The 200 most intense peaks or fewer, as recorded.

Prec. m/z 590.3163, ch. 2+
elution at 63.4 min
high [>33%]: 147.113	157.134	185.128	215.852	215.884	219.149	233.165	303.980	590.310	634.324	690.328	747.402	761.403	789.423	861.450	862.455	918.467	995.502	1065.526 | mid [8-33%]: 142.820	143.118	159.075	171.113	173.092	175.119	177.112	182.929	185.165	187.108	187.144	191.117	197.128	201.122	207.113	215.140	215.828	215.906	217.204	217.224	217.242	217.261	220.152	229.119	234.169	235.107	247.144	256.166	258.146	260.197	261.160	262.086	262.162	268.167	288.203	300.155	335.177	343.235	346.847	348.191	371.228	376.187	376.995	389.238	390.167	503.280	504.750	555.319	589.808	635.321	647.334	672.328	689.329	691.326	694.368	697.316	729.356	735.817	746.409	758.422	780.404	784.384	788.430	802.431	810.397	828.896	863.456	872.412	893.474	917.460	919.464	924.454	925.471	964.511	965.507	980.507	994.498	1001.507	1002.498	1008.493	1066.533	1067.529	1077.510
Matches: {"ALAYGDISELK": "fairly confident, 90%"}
Monoisotopic mass: 1178.6183 Da | Mass error: -0.2 ppm | Neutral mass: 1178.618 Da | Order not shown by the fragments: A1-L2, G5-S8
Fragment annotation:
- 147.11: y1
- 157.13: a2
- 185.13: b2
- 256.17: b3
- 260.20: y2
- 371.23: y3-18
- 389.24: y3
- 761.40: y7
- 995.50: y9

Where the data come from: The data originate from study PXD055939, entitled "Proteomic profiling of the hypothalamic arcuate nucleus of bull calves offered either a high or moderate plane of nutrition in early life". The sample comes from Bos taurus. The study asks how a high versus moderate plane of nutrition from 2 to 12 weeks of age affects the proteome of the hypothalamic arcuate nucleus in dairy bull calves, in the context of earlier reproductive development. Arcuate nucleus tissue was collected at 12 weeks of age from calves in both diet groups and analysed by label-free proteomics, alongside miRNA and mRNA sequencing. Sample conditions: material: hypothalamic arcuate nucleus. Protein cleavage by trypsin. Tandem mass spectra were obtained on Q Exactive HF by means of HCD fragmentation.